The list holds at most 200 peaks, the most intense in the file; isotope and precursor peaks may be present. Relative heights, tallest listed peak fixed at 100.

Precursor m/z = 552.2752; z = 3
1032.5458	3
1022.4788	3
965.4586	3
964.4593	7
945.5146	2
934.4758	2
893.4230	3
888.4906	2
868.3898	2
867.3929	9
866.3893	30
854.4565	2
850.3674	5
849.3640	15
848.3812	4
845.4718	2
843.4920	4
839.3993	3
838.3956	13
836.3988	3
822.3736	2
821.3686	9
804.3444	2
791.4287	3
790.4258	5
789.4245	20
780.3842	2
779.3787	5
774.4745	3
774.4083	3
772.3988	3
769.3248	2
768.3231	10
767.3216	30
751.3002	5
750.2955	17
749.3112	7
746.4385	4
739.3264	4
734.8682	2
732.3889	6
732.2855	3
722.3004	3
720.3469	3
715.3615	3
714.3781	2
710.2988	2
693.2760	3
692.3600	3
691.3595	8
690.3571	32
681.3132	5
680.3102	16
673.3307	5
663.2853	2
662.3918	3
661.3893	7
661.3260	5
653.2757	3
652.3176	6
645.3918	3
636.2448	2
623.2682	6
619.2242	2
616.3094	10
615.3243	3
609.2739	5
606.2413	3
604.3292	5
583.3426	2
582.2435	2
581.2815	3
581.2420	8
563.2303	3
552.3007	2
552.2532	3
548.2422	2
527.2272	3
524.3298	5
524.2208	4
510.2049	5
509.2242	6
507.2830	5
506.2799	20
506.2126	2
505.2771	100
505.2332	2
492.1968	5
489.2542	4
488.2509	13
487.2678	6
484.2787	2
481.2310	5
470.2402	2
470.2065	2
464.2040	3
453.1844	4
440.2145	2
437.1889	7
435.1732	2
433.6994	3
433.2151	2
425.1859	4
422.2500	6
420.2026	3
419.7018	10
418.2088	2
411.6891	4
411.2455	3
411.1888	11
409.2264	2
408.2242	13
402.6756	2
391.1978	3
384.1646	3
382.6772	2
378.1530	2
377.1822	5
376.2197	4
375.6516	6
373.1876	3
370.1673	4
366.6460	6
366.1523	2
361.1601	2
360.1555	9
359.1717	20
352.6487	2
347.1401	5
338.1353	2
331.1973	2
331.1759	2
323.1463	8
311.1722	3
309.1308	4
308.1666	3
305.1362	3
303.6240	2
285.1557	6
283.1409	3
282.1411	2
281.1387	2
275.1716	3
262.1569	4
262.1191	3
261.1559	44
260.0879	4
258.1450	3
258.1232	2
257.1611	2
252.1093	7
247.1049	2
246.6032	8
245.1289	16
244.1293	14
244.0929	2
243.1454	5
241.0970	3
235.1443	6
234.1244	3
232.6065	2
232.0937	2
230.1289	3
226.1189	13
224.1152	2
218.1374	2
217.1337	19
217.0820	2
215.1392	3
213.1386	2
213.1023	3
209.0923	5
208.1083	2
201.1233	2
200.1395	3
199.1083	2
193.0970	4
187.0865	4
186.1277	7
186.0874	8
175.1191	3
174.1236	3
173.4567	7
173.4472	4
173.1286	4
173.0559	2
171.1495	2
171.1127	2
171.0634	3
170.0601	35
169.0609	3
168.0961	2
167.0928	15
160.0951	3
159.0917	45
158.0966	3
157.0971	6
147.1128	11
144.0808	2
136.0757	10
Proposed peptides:
  WAGH[+57.0215]NSGVVGQPFNK (prob. 0.70)
  other (prob. 0.30)
Measured neutral mass: 1653.804 Da
Fragment ions:
505.28	y4
159.09	imm(W)
261.16	y2
690.36	y6
866.39	b8
767.32	b7
359.17	PFN internal
506.28	y4+i
789.42	y7
217.13	PF-CO internal
750.30	b7-NH3
245.13	PF internal
849.36	b8-NH3
244.13	y2-NH3
226.12	QP internal
488.25	y4-NH3
838.40	a8
408.22	y3
147.11	y1
616.31	y5-NH3
768.32	b7+i
867.39	b8+i
691.36	y6+i
323.15	AGH[+57.0215] internal
186.09	GQ internal
252.11	GH[+57.0215] internal
437.19	AGH[+57.0215]N internal
749.31	b7-H2O
375.65	b7-NH3^2
487.27	y4-H2O
157.10	GV internal
285.16	VGQ internal
509.22	b4
623.27	b5
507.28	y4+2i
243.15	y2-H2O
481.23	a4
673.33	y6-NH3
347.14	b6-NH3^2
790.43	y7+i
850.37	b8-NH3+i
751.30	b7-NH3+i
848.38	b8-H2O
262.16	y2+i
453.18	GH[+57.0215]NS internal
739.33	a7
425.19	b8-NH3^2
309.13	H[+57.0215]N internal
489.25	y4-NH3+i
234.12	FN-CO internal
384.16	b7^2
230.13	a2
262.12	FN internal
606.24	b5-NH3
692.36	y6+2i
391.20	y3-NH3
1032.55	y10
772.40	y7-NH3
160.10	imm(W)+i
839.40	a8+i
433.70	b8^2
373.19	QPF internal
1022.48	b10
693.28	b6-NH3
791.43	y7+2i
283.14	GQP internal
868.39	b8+2i
945.51	y9
734.87	y14^2
409.23	y3+i
710.30	b6
224.12	GH[+57.0215]-CO internal
303.62	b5-NH3^2
769.32	b7+2i
888.49	y8
258.12	b2
366.15	GH[+57.0215]N internal
218.14	PF-CO internal+i

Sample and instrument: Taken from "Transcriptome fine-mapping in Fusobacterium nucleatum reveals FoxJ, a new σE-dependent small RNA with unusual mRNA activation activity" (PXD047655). The sample comes from Fusobacterium nucleatum subsp. nucleatum ATCC 23726. Sample conditions: strain: ATCC 23726; material: cells; genome: NZ_CP028109.1. Proteolysis: trypsin. Acquisition: HCD on Orbitrap Fusion.